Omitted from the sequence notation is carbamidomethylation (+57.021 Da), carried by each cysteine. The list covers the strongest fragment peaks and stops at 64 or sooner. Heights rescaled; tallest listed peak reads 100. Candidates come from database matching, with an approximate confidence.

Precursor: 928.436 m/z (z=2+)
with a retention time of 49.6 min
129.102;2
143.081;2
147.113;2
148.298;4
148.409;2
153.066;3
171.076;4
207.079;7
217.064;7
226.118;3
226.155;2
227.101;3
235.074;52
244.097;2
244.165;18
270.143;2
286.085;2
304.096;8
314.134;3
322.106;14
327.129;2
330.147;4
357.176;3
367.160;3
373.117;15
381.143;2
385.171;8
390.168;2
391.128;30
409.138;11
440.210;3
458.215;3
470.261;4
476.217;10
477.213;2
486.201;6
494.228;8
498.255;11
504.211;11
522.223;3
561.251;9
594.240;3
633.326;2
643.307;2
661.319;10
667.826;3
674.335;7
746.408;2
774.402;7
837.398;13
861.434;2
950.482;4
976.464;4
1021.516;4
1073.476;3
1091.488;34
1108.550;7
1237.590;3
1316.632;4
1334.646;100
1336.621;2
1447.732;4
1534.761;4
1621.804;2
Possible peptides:
  M[Oxidation]SSSIPESAIYLSDDPK, probability 99%
PTMs: oxidation on M1
Cleavages seen: 13 of 16
Precursor neutral mass: 1854.857 Da
Residues the ladder does not order: M1-S2, S13-D15
Assignments:
129.102;2 [y1-H2O]
143.081;2 [?]
147.113;2 [y1]
148.298;4 [?]
148.409;2 [?]
153.066;3 [?]
171.076;4 [b2-CH4SO]
207.079;7 [a2]
217.064;7 [b2-H2O]
226.118;3 [?]
226.155;2 [y2-H2O]
227.101;3 [int(PE)]
235.074;52 [b2]
244.097;2 [?]
244.165;18 [y2]
270.143;2 [?]
286.085;2 [?]
304.096;8 [b3-H2O]
314.134;3 [int(PES)]
322.106;14 [b3]
327.129;2 [?]
330.147;4 [?]
357.176;3 [?]
367.160;3 [?]
373.117;15 [?]
381.143;2 [a4]
385.171;8 [int(PESA)]
390.168;2 [?]
391.128;30 [b4-H2O]
409.138;11 [b4]
440.210;3 [?]
458.215;3 [?]
470.261;4 [?]
476.217;10 [?]
477.213;2 [?]
486.201;6 [?]
494.228;8 [a5]
498.255;11 [int(PESAI)]
504.211;11 [b5-H2O]
522.223;3 [b5]
561.251;9 [y5]
594.240;3 [?]
633.326;2 [?]
643.307;2 [?]
661.319;10 [int(PESAIY)]
667.826;3 [y12++]
674.335;7 [y6]
746.408;2 [?]
774.402;7 [?]
837.398;13 [y7]
861.434;2 [?]
950.482;4 [y8]
976.464;4 [?]
1021.516;4 [y9]
1073.476;3 [?]
1091.488;34 [?]
1108.550;7 [y10]
1237.590;3 [y11]
1316.632;4 [y12-H2O]
1334.646;100 [y12]
1336.621;2 [?]
1447.732;4 [y13]
1534.761;4 [y14]
1621.804;2 [y15]

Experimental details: Sample details: organism: Metallosphaera javensis and Candidatus Micrarchaeota ARM-1; material: whole cells; treatment: co-culture with symbiont ARM-1. Cleavage enzyme: trypsin. Instrument = Orbitrap Exploris 480; fragmentation = HCD.